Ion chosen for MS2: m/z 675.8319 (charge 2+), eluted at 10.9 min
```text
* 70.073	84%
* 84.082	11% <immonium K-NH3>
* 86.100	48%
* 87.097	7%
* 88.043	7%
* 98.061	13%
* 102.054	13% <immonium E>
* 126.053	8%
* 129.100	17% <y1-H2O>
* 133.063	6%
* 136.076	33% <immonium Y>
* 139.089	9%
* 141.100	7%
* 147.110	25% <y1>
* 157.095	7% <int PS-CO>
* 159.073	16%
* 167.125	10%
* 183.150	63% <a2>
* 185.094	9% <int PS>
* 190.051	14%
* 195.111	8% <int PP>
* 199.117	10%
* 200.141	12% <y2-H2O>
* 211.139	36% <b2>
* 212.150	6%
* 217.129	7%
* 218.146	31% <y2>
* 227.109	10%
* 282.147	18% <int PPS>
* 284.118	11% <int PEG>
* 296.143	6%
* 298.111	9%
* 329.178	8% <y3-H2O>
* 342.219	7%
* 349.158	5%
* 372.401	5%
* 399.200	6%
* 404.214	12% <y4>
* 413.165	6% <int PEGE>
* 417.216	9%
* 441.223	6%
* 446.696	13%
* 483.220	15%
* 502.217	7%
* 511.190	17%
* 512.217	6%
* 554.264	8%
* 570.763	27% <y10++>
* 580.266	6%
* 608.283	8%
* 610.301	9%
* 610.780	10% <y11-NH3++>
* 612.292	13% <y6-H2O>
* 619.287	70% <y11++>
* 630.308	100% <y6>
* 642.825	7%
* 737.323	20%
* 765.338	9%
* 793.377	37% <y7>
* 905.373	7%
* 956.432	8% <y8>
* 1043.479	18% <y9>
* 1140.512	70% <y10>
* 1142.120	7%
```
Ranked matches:
1. LPPSYYPEGEAK (99%)
Chemical formula: C63H91N13O20
Theoretical neutral mass: 1349.6503 Da
Intensity explained: 60%
Cleavages seen: 9 of 11
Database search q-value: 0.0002
Protein: Uncharacterized protein LOC100577015 (LOC100577015, A0A7M7MGS5)
Cleavage: one end was not made by the enzyme
Stretches of unproven order: P7-E8, G9-E10

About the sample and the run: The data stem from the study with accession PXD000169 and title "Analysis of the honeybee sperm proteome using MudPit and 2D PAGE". Sample origin: Apis mellifera. Conditions of this sample: material: sperm; time: adult male, 2-3 weeks after emergence; method: MudPIT, strong cation exchange then C18, Agilent QTOF. Protease used: trypsin.